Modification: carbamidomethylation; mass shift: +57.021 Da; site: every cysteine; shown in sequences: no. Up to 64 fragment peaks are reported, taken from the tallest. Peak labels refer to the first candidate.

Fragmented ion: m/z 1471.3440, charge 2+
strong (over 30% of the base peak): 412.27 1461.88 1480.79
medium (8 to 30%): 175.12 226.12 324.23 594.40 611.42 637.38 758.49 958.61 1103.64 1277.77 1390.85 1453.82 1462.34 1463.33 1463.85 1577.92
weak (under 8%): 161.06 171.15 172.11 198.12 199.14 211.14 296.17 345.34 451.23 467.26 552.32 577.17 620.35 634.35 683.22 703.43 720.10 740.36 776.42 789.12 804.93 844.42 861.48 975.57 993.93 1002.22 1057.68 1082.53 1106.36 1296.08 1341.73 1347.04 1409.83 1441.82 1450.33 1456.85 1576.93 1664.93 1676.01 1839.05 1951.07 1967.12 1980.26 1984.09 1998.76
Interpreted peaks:
y(1) 175.12
y(5) 611.42
y(6) 758.49
y(8) 958.61
y(9) 1057.68
y(11) 1277.77
y(12) 1390.85
y(13) 1461.88
y(14) 1576.93
y(15) 1676.01
y(16) 1839.05
y(17) 1967.12
b(2) 199.14
b(4) 412.27
b(6) 637.38
b(9) 975.57
b(10) 1103.64
b(13) 1480.79
b(14)²⁺ 776.42
b(15) 1664.93
b(16)²⁺ 861.48
b(18) 1984.09
y(5)-NH3 594.40
b(6)-NH3 620.35
a(2) 171.15
parent-H2O²⁺ 1462.34
int. PQ-CO 198.12
int. PL 211.14
int. PQ 226.12
int. PLL 324.23
int. PQPQ 451.23
int. QPQL 467.26
y(14) iso1 1577.92
Proposed peptides: {"VVGRPQPQLQYVDALGYVSLFPLLLR": "99%"}
PTMs: none
Molecular formula: C139H221N35O35
Protein match: Mannosyl-oligosaccharide glucosidase (MOGS, Q13724)
Residues: 675-700
Species: Homo sapiens
Measured neutral mass: 2940.673 Da

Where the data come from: Origin (species): Homo sapiens. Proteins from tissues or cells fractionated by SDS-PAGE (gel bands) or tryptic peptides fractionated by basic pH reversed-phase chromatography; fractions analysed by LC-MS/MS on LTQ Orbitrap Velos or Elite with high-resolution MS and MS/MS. enzyme=trypsin. The technique used to fragment the peptides was HCD.